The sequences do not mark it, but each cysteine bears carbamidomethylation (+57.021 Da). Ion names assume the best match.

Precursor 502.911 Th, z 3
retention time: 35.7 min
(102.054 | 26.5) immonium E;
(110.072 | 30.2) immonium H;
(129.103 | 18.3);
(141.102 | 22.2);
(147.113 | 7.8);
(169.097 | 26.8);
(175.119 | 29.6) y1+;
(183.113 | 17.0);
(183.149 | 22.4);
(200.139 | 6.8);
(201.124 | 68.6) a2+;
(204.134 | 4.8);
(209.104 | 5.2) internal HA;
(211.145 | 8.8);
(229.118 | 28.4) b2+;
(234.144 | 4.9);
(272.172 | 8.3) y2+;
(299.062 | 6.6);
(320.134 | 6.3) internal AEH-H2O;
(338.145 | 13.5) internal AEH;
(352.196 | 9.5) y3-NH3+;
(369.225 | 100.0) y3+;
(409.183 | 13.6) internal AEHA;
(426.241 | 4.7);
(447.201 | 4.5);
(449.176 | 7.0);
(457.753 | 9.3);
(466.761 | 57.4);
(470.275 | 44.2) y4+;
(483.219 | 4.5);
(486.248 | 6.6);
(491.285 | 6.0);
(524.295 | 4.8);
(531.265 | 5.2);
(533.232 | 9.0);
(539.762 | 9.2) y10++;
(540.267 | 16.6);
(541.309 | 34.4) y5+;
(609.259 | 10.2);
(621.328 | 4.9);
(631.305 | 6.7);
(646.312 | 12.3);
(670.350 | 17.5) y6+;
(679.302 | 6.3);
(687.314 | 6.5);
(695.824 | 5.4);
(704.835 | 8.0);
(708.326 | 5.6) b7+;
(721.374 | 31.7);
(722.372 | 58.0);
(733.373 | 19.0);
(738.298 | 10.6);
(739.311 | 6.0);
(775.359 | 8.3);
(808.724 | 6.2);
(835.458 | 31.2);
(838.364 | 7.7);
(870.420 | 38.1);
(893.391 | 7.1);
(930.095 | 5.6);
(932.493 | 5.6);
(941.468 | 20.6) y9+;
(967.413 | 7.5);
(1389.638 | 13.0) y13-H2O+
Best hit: VEAEHAAEEATPPR
Assignment confidence: high
Chemical formula: C63H99N19O24
Theoretical neutral mass: 1505.7110 Da
Bond coverage: 10 of 13
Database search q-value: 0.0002
Protein: Dynein-1, subspecies f (Dhc98D, Q9VAV5)
Residues: 441-454
Taxon: Drosophila melanogaster
Precursor neutral mass: 1505.711 Da
Residues the ladder does not order: V1-E2, A3-E4

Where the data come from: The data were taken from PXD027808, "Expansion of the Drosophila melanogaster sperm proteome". The sample was taken from Drosophila melanogaster. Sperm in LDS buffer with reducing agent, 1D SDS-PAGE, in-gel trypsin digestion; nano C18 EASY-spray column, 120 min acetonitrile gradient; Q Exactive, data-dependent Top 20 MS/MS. Sample conditions: strain: w1118; material: sperm from seminal vesicles; time: 7 days old; medium: cornmeal medium. Enzyme used for proteolysis: trypsin. The peptides were measured on Q Exactive.